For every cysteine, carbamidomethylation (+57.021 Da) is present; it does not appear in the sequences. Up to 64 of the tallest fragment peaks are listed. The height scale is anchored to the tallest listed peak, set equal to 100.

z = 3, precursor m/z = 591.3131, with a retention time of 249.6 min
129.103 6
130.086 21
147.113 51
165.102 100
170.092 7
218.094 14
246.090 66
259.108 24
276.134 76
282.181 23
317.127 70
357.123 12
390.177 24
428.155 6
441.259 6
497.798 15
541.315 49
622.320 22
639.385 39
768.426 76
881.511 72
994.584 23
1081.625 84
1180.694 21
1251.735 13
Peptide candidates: {"FQNMAVSLIEHELIK": "90%"}
Calculated mass: 1770.9338 Da | Precursor error: -9.2 ppm | Backbone bonds with an ion: 10 of 14 | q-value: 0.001 | Protein match: Large ribosomal subunit protein bL17 (rplQ, Q88QL0) | Protein positions: 21-35 | Protein's organism: Pseudomonas putida | Neutral mass: 1770.917 Da | Cleavage: one end was not made by the enzyme | Order taken from the database: F1-Q2, H11-I14
Matched peaks: y9 1081.625 | b2 276.134 | y6 768.426 | y7 881.511 | internal NMA 317.127 | internal NM 246.090 | y1 147.113 | y9²⁺ 541.315 | y5 639.385 | b3 390.177 | b2-NH3 259.108 | y8 994.584 | y10 1180.694 | y1-NH3 130.086 | y8²⁺ 497.798 | internal NM-CO 218.094 | y11 1251.735 | y7²⁺ 441.259 | y1-H2O 129.103

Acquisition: Organism: Pseudomonas putida KT2440. Recorded for this sample: strain: PaW85 (KT2440 isogenic); material: whole cells; genotype: rluA deletion; medium: M9 glucose + casamino acids; time: mid-log phase. Enzyme used for proteolysis: trypsin. Measurements were performed with LTQ Orbitrap XL as the instrument.